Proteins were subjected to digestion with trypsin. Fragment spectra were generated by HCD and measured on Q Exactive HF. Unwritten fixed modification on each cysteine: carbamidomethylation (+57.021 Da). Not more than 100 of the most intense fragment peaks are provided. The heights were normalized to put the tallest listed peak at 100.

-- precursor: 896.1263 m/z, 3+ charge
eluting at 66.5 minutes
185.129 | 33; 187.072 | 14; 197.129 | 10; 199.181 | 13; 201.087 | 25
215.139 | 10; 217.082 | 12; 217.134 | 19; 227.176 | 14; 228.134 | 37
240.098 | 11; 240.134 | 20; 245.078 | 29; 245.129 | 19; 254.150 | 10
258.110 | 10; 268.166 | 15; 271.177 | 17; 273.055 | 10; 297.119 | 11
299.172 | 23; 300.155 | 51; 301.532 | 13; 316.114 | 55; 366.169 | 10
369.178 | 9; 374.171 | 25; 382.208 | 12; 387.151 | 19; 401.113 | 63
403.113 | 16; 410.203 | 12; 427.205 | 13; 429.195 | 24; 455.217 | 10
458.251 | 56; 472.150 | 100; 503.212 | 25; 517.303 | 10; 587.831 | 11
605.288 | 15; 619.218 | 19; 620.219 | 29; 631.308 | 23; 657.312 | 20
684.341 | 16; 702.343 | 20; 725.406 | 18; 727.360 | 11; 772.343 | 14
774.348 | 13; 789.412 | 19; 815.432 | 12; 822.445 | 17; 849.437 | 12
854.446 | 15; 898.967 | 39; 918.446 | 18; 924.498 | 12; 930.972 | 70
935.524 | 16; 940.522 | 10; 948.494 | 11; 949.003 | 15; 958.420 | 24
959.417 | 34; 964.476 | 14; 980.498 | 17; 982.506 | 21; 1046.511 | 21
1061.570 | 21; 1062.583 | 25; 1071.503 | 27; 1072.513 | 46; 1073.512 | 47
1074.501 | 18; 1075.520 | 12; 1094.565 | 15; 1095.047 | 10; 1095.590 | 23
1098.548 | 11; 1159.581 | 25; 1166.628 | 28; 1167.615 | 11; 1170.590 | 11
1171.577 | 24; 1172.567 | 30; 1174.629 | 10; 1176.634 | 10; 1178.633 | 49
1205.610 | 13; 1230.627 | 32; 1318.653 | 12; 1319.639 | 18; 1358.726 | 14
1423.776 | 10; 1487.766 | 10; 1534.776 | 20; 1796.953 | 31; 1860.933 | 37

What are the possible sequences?
LADEAGGLVPFEEKALQEALM[+15.9949]PWR (99%)

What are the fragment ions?
y3 at 458.25; y4 at 605.29; y6 at 789.41; y7 at 918.45; y8 at 1046.51; y9 at 1159.58; y10 at 1230.63; y11 at 1358.73; y12 at 1487.77; y15 at 1860.93; y15²⁺ at 930.97; y16²⁺ at 980.50; b2 at 185.13; b3 at 300.16; b4 at 429.20; b8 at 727.36; y6-CH4SO at 725.41; y7-CH4SO at 854.45; y8-CH4SO at 982.51; y9-CH4SO at 1095.59; y10-CH4SO at 1166.63; y12-CH4SO at 1423.78; y15-CH4SO²⁺ at 898.97; int GGL at 228.13; int EAG-H2O at 240.10; int EAG at 258.11; int AGGL at 299.17; int ADE at 316.11; int PFE at 374.17; int ADEA at 387.15; int PFEE at 503.21; int PFEEK at 631.31; int PFEEKA at 702.34

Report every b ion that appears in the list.
b2, b3, b4 and b8.

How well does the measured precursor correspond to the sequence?
The computed m/z is 896.1230; the error is therefore +3.7 ppm.